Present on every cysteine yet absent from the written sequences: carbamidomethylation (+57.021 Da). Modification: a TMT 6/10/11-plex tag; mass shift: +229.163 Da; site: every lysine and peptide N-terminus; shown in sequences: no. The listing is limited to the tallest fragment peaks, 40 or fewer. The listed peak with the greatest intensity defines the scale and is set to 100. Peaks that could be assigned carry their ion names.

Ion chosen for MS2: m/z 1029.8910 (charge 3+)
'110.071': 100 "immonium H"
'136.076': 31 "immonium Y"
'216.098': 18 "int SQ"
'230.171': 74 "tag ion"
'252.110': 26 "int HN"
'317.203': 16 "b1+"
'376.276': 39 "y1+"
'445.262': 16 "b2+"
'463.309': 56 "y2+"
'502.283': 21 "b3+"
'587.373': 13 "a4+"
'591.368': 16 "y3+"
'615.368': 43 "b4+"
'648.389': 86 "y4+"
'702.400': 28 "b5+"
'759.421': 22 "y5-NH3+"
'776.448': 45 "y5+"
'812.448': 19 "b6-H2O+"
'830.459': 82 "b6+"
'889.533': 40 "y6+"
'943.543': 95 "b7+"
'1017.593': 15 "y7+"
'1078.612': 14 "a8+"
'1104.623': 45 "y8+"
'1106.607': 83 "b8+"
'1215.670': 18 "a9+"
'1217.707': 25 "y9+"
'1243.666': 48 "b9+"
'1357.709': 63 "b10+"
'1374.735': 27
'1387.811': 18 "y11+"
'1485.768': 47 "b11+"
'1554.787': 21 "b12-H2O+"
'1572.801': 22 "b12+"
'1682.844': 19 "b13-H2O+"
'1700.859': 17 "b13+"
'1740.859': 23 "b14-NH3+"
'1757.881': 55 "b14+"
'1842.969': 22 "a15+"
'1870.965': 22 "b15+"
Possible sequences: {"SQGLSQLYHNQSQGLLSQLQGQSK": "near certain, 99%"}
Calculated monoisotopic mass: 3086.6515 Da | Precursor mass error: -0.1 ppm | Explained intensity: 98% | Cleavages seen: 23 of 23 | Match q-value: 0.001 | Observed mass: 3086.651 Da | Order not fixed by the main ion series: none

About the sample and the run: The material is from Homo sapiens. Experimental condition: strain: iPSC line with NKX2-1 GFP and SFTPC tdTomato reporters; material: iPSC-derived alveolar epithelial type 2 cells; genotype: doxycycline-inducible KRAS G12D in AAVS1; extract: whole proteome; tmt mix: doxycycline vs vehicle. The protein sample was treated with trypsin for digestion. Analysis was carried out on Q Exactive HF-X. Peaks come from MaxQuant's processed lists, in which most multiply charged fragments are given as 1+.